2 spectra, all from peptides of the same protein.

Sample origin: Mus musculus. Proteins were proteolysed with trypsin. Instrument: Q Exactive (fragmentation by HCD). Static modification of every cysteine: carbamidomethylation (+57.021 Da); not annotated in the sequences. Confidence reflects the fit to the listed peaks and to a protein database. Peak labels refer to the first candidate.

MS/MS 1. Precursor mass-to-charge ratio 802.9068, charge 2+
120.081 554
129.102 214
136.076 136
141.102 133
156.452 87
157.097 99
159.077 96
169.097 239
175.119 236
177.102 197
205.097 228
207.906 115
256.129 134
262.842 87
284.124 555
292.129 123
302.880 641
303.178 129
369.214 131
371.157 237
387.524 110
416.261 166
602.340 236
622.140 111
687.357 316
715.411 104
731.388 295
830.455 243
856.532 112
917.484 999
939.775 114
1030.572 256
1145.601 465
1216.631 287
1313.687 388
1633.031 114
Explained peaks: {"y1 +R": 175.119, "y2 +Q": 303.178, "y3 +L": 416.261, "y4 +W": 602.340, "y5 +Q(deam)": 731.388, "y6 +V": 830.455, "y7 +S": 917.484, "y8 +I": 1030.572, "y9 +D": 1145.601, "y10 +A": 1216.631, "y11 +P": 1313.687, "b2 +GF": 205.097, "b3 +S": 292.129, "a2": 177.102, "int. PA-CO": 141.102, "int. PA": 169.097, "int. SPA": 256.129, "int. PAD": 284.124, "int. SPAD": 371.157, "Imm-F": 120.081}
Proposed peptide: GFSPADISVQ(deam)WLQR - 0.99

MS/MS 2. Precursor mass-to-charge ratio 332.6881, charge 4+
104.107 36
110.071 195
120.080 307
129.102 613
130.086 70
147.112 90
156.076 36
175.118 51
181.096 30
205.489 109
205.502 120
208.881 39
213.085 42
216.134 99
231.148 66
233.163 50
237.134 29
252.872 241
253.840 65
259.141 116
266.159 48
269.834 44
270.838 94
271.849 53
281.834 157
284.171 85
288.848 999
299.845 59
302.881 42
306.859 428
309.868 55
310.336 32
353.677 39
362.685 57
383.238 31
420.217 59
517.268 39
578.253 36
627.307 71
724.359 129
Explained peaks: {"y1 +K": 147.112, "y2 +H": 284.171, "y3 +V": 383.238, "y5 +N(deam)E": 627.307, "y6 +P": 724.359, "y6++": 362.685, "y1-H2O": 129.102, "y1-NH3": 130.086, "y2-H2O": 266.159, "y6-H2O++": 353.677, "b2-NH3": 259.141, "int. PN(deam)EVH": 578.253, "Imm-H": 110.071, "Imm-F": 120.080}
Proposed peptide: KFISKPN(deam)EVHK - 0.95

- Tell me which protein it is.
  Immunoglobulin heavy constant mu (Ighm, P01872).

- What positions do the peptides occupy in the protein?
  KFISKPNEVHK (317-327), GFSPADISVQWLQR (356-369).

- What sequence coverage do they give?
  A total of 25 of 454 residues (6%).